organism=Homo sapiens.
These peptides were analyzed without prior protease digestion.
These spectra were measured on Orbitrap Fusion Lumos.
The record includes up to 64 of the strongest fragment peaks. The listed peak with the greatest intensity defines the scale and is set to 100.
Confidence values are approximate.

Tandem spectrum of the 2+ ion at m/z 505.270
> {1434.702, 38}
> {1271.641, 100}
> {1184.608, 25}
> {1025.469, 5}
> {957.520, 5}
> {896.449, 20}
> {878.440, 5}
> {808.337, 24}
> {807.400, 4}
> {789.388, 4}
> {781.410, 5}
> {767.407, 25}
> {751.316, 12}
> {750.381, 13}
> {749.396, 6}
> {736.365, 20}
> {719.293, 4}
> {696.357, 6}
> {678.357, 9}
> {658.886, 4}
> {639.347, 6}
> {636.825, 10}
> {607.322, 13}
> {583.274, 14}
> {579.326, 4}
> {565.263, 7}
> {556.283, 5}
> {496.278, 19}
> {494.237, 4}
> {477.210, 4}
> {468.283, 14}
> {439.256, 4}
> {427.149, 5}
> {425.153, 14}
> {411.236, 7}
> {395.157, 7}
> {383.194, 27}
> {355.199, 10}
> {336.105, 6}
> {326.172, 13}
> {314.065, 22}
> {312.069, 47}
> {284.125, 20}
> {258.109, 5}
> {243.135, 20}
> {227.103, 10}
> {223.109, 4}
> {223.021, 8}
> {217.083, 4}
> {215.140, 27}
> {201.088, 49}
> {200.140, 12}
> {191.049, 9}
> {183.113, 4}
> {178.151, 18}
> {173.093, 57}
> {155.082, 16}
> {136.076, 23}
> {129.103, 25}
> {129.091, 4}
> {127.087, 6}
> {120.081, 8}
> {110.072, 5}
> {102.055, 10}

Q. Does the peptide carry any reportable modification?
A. No modification to report.

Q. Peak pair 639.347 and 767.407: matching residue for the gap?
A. The difference is 128.060, which corresponds to glutamine (Q), residue mass 128.059.

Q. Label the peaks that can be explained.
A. E immonium (102.055), H immonium (110.072), a2 (215.140), b2 (243.135), y4 (411.236), y6 (639.347), b6 (736.365), y7-H2O (749.396), y7-NH3 (750.381), y7 (767.407), y8-H2O (878.440), y8 (896.449)

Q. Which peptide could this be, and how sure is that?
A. LEQDLHLAA, near certain

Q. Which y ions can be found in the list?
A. y4, y6, y7 and y8.

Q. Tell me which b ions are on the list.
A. b2 and b6.

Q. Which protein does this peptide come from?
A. Cerebellar degeneration-related protein 2-like (CDR2L, Q86X02), residues 24 to 32.